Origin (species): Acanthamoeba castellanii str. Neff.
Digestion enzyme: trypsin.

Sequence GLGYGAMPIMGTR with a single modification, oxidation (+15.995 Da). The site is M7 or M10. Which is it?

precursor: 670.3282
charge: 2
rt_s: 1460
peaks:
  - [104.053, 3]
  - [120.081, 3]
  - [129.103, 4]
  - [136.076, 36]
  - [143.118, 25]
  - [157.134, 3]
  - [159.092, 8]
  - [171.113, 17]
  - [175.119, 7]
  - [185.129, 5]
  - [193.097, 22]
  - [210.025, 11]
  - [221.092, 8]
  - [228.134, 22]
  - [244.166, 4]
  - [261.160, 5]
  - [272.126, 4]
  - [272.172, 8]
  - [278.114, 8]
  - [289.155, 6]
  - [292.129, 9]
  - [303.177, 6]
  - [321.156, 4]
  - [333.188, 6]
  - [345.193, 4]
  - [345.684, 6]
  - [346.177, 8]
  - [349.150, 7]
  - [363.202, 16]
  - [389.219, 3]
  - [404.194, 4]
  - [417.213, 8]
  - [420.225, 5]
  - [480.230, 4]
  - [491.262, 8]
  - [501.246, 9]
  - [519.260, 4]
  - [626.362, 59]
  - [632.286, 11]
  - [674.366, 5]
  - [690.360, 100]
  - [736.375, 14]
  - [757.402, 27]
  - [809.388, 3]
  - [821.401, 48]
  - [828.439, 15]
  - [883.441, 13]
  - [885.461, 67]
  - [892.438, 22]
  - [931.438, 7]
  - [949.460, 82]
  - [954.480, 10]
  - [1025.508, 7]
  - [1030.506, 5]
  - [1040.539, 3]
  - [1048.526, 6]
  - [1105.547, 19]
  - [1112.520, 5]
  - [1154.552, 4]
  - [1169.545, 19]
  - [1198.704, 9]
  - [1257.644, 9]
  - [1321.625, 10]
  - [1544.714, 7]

site: M10 | peptide: GLGYGAMPIM[+15.9949]GTR. Evidence: y_6 2+ at 345.684 and y_6 at 690.360. Fits M10. Does not fit M7.

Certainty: high, 99%
Ion assignments:
y_1: 175.119
y_3: 333.188
y_6: 690.360
y_6 2+: 345.684
y_7: 821.401
y_8: 892.438
y_9: 949.460
y_10: 1112.520
y_11: 1169.545
b_2: 171.113
b_3: 228.134
b_6: 519.260
y_6-CH4SO: 626.362
y_7-CH4SO: 757.402
y_8-CH4SO: 828.439
y_9-CH4SO: 885.461
y_10-CH4SO: 1048.526
y_11-CH4SO: 1105.547
b_6-H2O: 501.246
b_7-H2O: 632.286
a_2: 143.118
a_6: 491.262
internal GY-CO: 193.097
internal GY: 221.092
internal GYG: 278.114
internal YGA: 292.129
internal GYGA: 349.150
M immonium: 104.053
Y immonium: 136.076